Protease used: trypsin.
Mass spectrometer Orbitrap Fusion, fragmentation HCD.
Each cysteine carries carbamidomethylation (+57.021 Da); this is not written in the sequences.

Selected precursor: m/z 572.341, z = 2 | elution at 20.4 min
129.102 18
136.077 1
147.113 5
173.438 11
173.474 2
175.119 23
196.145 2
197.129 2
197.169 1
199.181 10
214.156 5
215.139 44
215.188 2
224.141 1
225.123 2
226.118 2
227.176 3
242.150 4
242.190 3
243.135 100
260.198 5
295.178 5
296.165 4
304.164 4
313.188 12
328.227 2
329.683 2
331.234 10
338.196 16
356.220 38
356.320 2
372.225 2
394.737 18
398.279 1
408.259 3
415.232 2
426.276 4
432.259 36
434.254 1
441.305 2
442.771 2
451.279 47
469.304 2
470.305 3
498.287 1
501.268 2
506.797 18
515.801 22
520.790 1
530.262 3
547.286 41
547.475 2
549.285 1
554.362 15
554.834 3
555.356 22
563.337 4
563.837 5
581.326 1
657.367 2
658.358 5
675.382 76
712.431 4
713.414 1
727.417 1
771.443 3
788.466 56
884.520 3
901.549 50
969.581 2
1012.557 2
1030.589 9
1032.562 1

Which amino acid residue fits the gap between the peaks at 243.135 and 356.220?
A difference of 113.085 is observed; it matches leucine or isoleucine (L/I), residue mass 113.084.

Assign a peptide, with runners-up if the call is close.
LELLKDKER (almost certain)

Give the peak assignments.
{"243.135": "b_2", "675.382": "y_5", "788.466": "y_6", "901.549": "y_7", "451.279": "y_7++", "215.139": "a_2", "547.286": "y_4", "356.220": "b_3", "432.259": "y_3", "175.119": "y_1", "515.801": "y_8++", "394.737": "y_6++", "506.797": "y_8-H2O++", "338.196": "y_5++", "199.181": "internal LL-CO", "1030.589": "y_8", "658.358": "y_5-NH3", "563.837": "prec-H2O++ isotope", "712.431": "b_6", "304.164": "y_2", "563.337": "prec-H2O++", "242.190": "internal LK", "771.443": "y_6-NH3", "227.176": "internal LL", "530.262": "y_4-NH3", "884.520": "y_7-NH3", "329.683": "y_5-NH3++", "442.771": "y_7-NH3++", "225.123": "b_2-H2O", "469.304": "b_4", "372.225": "internal KDK", "657.367": "y_5-H2O", "415.232": "y_3-NH3", "501.268": "internal KDKE", "328.227": "a_3"}

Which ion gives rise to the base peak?
For m/z 243.135, the assignment is b_2: the first 2 residues (LE), charge 1+.